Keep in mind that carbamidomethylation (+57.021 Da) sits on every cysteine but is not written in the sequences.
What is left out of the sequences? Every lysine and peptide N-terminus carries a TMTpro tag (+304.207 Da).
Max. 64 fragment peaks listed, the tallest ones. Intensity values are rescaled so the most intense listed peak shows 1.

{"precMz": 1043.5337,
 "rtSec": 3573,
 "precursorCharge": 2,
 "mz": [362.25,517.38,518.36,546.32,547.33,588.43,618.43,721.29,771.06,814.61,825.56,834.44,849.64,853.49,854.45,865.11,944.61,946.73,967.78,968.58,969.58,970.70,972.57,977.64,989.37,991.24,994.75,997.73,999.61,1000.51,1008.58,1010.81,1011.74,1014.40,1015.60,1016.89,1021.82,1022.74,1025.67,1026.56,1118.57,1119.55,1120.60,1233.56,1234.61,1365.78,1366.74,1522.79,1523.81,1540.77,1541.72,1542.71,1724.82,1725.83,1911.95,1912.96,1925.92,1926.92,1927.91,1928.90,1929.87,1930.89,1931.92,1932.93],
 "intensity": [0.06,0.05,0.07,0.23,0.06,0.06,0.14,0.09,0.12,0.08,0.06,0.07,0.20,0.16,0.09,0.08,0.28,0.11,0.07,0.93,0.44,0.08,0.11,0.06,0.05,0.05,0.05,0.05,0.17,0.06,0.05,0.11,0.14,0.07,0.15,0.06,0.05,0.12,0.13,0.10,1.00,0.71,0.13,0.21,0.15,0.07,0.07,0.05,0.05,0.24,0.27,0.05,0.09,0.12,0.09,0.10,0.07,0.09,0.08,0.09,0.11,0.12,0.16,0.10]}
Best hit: GPSPPLN[Deamidated]GNILSCSPDR (98%)
PTMs: deamidation on N7 | Precursor error: +2.1 ppm | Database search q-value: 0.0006 | Protein: Microtubule-associated protein 1A (MAP1A, P78559) | Residues: 2072-2088 | Species: Homo sapiens | Residues the ladder does not order: P4-L6, N9-I10, S12-D16
Matched peaks: b_1 = 362.25; a_3 = 518.36; b_3 = 546.32; b_3 iso1 = 547.33; y_6 = 721.29; y_14²⁺ = 771.06; y_15²⁺ = 814.61; a_6 = 825.56; y_7 = 834.44; b_6 = 853.49; b_6 iso1 = 854.45; b_7 = 968.58; b_7 iso1 = 969.58; a_8 = 997.73; b_8-NH3 = 1008.58; b_8 = 1025.67; b_8 iso1 = 1026.56; y_10 = 1118.57; y_10 iso1 = 1119.55; y_11 = 1233.56; y_11 iso1 = 1234.61; b_11 = 1365.78; b_11 iso1 = 1366.74; y_14-H2O = 1522.79; y_14-NH3 = 1523.81; y_14 = 1540.77; y_14 iso1 = 1541.72; y_16 = 1724.82; b_16 = 1911.95; b_16 iso1 = 1912.96

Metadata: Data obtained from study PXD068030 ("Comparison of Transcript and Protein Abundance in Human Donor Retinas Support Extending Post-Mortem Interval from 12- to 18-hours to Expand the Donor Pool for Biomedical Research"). organism=Homo sapiens. The sample: material: retina (macular punch inferior to fovea); mixed in multiplex: post-mortem interval 12 h and 18 h, 7 donors; fraction: high pH fraction 21% acetonitrile. The digesting enzyme was trypsin. Recorded with CID fragmentation (instrument: Orbitrap Eclipse). Fragment masses are of low resolution, good to about 0.5 m/z.